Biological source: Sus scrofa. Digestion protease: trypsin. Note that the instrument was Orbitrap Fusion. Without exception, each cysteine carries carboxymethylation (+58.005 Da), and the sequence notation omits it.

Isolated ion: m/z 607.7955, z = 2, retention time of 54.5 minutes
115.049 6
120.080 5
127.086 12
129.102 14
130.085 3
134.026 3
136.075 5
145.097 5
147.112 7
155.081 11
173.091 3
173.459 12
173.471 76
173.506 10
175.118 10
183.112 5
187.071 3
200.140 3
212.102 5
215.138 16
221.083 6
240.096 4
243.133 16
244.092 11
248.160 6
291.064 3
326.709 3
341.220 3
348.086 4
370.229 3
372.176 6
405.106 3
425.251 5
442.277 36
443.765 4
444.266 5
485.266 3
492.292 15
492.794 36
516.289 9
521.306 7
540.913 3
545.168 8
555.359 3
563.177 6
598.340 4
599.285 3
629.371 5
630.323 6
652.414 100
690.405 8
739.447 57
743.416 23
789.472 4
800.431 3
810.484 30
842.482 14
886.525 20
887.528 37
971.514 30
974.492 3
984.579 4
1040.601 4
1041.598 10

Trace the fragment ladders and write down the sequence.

The precursor at m/z 607.7955 with charge 2+ has a neutral mass of 1213.576 Da.

Reading from the C-terminal end, the y series starts at water plus a proton (19.018):
y1 175.118: +156.100 = R
y? 442.277: +267.159 = an unresolved gap
y? 555.359: +113.082 = L/I
y? 652.414: +97.055 = P
y? 739.447: +87.033 = S
y? 810.484: +71.037 = A
y? 971.514: +161.030 = C(+58.01)
From the final y ion to the whole peptide (MH+): 243.07 = a gap that may be D + Q, or E + N (this step gives no order)

b ladder (N-terminus first), start = proton (1.007):
b? 115.049: +114.042 = possibly N, or G + G
b? 244.092: +129.043 = E
b? 405.106: +161.014 = C(+58.01)
b? 563.177: +158.071 = a gap that may be A + S, or G + T (this step gives no order)

These singly charged ions give only part of the sequence: [114.042]ECASPL[267.159]R. L is written for L/I.

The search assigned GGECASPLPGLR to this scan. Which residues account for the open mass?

114.042 Da is GG, whose residues add up to 114.043.
267.159 Da is PGL, whose residues add up to 267.158.
Total: 1213.576 Da calculated, 1213.576 Da from the precursor.

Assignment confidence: 99%
Fragment matches: b2 at 115.049 | y1 at 175.118 | b3 at 244.092 | y6++ at 326.709 | internal-GEC at 348.086 | y7++ at 370.229 | b4 at 405.106 | y4-NH3 at 425.251 | y4 at 442.277 | b6-H2O at 545.168 | y5 at 555.359 | b6 at 563.177 | prec-NH3++ at 599.285 | y6 at 652.414 | y7 at 739.447 | y8 at 810.484 | y9 at 971.514